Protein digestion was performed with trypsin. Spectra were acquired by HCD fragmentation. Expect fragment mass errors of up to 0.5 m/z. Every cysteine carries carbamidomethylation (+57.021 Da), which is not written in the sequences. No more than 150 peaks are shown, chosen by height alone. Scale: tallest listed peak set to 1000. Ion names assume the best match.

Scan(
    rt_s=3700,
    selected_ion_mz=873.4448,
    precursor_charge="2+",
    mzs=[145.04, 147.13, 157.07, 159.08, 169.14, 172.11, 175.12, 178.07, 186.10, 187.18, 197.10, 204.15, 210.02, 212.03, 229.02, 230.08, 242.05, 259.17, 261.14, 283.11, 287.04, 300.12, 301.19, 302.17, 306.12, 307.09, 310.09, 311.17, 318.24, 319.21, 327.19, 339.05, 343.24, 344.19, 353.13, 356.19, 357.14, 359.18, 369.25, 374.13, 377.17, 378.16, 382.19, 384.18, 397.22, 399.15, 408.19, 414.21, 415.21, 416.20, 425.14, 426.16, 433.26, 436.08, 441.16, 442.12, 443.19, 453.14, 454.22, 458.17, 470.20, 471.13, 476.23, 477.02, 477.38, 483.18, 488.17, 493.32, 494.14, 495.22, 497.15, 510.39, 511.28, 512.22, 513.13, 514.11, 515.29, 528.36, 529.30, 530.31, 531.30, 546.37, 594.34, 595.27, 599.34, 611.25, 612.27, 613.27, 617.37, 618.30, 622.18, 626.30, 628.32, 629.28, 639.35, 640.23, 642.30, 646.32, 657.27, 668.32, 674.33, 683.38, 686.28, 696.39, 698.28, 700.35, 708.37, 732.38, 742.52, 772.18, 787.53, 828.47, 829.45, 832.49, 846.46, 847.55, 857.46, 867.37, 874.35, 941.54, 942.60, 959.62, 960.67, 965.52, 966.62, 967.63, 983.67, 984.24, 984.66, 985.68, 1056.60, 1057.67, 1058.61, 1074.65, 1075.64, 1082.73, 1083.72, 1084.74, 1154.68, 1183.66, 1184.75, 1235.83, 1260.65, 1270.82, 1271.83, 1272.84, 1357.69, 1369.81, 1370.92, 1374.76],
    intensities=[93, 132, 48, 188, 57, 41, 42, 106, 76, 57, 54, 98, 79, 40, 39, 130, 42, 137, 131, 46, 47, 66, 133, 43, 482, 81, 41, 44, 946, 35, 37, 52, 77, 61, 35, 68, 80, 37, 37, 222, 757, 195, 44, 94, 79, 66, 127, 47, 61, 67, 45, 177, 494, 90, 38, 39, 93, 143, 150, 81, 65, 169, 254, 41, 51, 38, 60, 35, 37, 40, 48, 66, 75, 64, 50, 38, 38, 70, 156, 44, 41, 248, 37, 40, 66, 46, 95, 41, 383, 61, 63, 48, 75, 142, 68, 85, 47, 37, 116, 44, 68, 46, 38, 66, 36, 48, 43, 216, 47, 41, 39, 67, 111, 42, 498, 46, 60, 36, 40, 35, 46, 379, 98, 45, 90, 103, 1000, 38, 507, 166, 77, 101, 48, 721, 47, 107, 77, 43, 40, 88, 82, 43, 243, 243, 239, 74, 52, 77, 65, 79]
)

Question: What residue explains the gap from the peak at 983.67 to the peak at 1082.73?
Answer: The observed gap, 99.06, agrees with the residue mass of valine (V), 99.07.

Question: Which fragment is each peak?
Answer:
159.08 b1
175.12 y1
306.12 b2
359.18 b3-H2O
377.17 b3
378.16 b3 isotope
408.19 y3-NH3
458.17 b4-H2O
476.23 b4
599.34 y5
646.32 b6-H2O
787.53 y7
832.49 a8
941.54 b9-H2O
959.62 b9
960.67 b9 isotope
965.52 y9-H2O
966.62 y9-NH3
983.67 y9
1082.73 y10
1083.72 y10 isotope
1183.66 y11
1184.75 y11 isotope
1270.82 y12
1271.83 y12 isotope
1369.81 y13
1370.92 y13 isotope

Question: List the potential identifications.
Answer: [+43.0058]-DFAVSTVPVTSSSHLR
Conf.: 0.85

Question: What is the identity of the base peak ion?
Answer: m/z 983.67 is identified as y9, representing the last 9 residues (PVTSSSHLR), charge 1+.

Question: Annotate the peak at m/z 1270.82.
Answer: The signal at m/z 1270.82 corresponds to y12, namely the last 12 residues (STVPVTSSSHLR), charge 1+.